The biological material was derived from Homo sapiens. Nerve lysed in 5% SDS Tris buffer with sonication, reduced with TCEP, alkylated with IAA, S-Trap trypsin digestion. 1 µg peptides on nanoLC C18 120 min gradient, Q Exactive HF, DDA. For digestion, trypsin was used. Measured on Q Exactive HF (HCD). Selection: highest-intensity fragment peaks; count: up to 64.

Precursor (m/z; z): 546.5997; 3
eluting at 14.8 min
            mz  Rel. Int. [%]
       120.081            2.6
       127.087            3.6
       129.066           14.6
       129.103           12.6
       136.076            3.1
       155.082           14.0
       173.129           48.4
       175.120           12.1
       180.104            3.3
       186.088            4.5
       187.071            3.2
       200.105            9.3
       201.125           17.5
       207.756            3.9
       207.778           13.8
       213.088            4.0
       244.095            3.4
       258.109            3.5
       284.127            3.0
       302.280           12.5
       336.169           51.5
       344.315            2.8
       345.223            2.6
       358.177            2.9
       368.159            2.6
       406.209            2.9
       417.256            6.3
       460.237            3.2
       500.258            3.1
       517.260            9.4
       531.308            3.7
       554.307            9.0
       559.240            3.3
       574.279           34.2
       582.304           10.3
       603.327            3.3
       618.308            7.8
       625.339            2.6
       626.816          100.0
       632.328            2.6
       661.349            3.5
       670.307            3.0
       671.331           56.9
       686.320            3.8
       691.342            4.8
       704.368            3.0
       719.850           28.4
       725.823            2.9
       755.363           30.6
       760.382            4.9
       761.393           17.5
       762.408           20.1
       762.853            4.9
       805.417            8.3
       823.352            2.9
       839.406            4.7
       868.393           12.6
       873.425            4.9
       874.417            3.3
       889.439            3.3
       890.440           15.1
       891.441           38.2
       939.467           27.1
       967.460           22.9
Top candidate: GAAGEPGRDGVPGGPGMR, probability 0.99
Modified residues: none | Calculated mass: 1636.7740 Da | From protein: Collagen alpha-1(III) chain (COL3A1, P02461) | Organism: Homo sapiens | Precursor neutral mass: 1636.777 Da | Residues the ladder does not order: G1-A2, P6-G10, P15-M17
Interpreted peaks:
- 127.09: PG-CO internal
- 129.07: b2
- 155.08: PG internal
- 175.12: y1
- 187.07: GE internal
- 200.11: b3
- 258.11: AGE internal
- 284.13: GEP internal
- 336.17: y7²⁺
- 368.16: b5-H2O
- 460.24: y4
- 517.26: y5
- 574.28: y6
- 582.30: PGRDGV internal
- 618.31: y13-NH3²⁺
- 626.82: y13²⁺
- 671.33: y7
- 691.34: y14²⁺
- 719.85: y15²⁺
- 755.36: y16²⁺
- 868.39: b10
- 939.47: a11
- 967.46: b11
Probable co-eluting peptide: LGQEFEETTADNRK (3+), giving y3 417.26, y5 603.33, y6 704.37, y7 805.42